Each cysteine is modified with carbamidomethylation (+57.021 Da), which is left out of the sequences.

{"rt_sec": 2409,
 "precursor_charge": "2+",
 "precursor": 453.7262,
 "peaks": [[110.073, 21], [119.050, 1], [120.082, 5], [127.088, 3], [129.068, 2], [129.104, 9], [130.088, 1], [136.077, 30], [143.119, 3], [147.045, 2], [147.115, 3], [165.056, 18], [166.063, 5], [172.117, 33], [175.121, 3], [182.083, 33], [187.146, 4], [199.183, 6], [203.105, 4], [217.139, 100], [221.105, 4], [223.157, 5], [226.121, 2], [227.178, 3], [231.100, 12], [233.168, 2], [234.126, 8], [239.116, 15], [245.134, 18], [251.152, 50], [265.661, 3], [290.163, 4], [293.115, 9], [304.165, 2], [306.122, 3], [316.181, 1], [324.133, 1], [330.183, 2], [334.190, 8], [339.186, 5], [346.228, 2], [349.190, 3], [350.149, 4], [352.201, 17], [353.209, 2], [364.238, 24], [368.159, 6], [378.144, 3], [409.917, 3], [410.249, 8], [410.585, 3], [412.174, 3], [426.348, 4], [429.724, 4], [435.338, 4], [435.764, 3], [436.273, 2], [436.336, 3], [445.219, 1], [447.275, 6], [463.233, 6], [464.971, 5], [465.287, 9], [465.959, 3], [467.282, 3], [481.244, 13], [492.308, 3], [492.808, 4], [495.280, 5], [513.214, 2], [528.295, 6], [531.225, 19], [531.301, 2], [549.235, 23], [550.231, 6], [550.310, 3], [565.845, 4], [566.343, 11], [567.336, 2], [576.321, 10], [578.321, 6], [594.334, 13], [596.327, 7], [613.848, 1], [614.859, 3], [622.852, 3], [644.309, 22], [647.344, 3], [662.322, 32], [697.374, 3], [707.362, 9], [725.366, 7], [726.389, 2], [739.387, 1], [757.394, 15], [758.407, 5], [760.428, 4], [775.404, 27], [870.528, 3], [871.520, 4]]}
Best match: MLLHTEY - almost certain
Modified residues: none
Calculated monoisotopic mass: 905.4317 Da
Precursor error: +6.8 ppm
Explained intensity: 67%
Cleavages seen: 6 of 6
From protein: Serine/threonine-protein kinase 40 (STK40, Q8N2I9)
Protein's organism: Homo sapiens
Neutral mass: 905.438 Da
Order not fixed by the main ion series: none
Fragment matches: a2 at 217.139 | int LH at 251.152 | y1 at 182.083 | y5 at 662.322 | Y immonium at 136.077 | y6 at 775.404 | int LLH at 364.238 | y4 at 549.235 | y5-H2O at 644.309 | H immonium at 110.073 | y4-H2O at 531.225 | b2 at 245.134 | int LHT at 352.201 | y6-H2O at 757.394 | int HT at 239.116 | int LHTE at 481.244 | int TE at 231.100 | b6-H2O at 707.362 | int LLHT at 465.287 | y2-H2O at 293.115 | int LHT-H2O at 334.190 | b5 at 596.327 | b6 at 725.366 | b5-H2O at 578.321 | int HTE at 368.159 | int LL-CO at 199.183 | int LH-CO at 223.157 | b4 at 495.280 | int TE-CO at 203.105 | int HTE-H2O at 350.149 | int HT-H2O at 221.105 | y3 at 412.174 | a4 at 467.282 | int LL at 227.178 | a6 at 697.374

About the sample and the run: Organism(s): Homo sapiens. Dissociation method: HCD.